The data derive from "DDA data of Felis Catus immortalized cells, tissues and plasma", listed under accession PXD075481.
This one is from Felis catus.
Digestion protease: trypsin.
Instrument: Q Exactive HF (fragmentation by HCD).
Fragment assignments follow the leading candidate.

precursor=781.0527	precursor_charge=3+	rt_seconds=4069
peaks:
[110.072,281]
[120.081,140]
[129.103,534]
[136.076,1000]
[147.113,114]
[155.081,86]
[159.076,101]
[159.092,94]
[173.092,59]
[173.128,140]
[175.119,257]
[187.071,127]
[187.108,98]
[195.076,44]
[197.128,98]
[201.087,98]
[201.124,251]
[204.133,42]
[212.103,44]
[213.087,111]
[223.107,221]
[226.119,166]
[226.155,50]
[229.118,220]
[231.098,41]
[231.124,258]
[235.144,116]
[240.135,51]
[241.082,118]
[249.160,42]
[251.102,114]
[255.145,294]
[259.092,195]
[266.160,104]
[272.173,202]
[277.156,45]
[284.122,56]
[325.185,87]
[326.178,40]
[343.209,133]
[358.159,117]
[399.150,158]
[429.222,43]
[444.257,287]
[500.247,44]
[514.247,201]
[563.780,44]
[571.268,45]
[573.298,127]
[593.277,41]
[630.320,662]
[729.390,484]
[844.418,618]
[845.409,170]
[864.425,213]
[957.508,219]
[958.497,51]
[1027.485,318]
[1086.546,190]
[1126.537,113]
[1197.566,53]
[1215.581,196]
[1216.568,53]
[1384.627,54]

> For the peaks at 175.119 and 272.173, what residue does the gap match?
The distance between the peaks is 97.054, which fits the residue mass of proline (P), 97.053.

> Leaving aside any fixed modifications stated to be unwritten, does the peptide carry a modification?
None.

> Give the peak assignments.
y1 +R (175.12), y2 +P (272.17), y3 +A (343.21), y4 +T (444.26), y5 +E (573.30), y6 +G (630.32), y7 +V (729.39), y8 +D (844.42), y9 +I (957.51), y10 +E (1086.55), y11 +E (1215.58), b2 +KH (266.16), b8 (864.43), b9 +Y (1027.49), b9++ (514.25), b10++ +V (563.78), b12 +EE (1384.63), y2-NH3 (255.15), y3-NH3 (326.18), y11-H2O (1197.57), int. TA-H2O (155.08), int. DA-CO (159.08), int. TA (173.09), int. SL-CO (173.13), int. DA (187.07), int. SL (201.12), int. PD (213.09), int. VE (229.12), int. ET (231.10), int. EE-H2O (241.08), int. LY-CO (249.16), int. EE (259.09), int. LY (277.16), int. PDA (284.12), int. VEE (358.16), int. PDAD (399.15), immonium H (110.07), immonium Y (136.08)

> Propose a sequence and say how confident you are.
* KHPDADSLYVEEIDVGETAPR: very strong, 99%

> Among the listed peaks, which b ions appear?
b2, b8, b9, b10 and b12.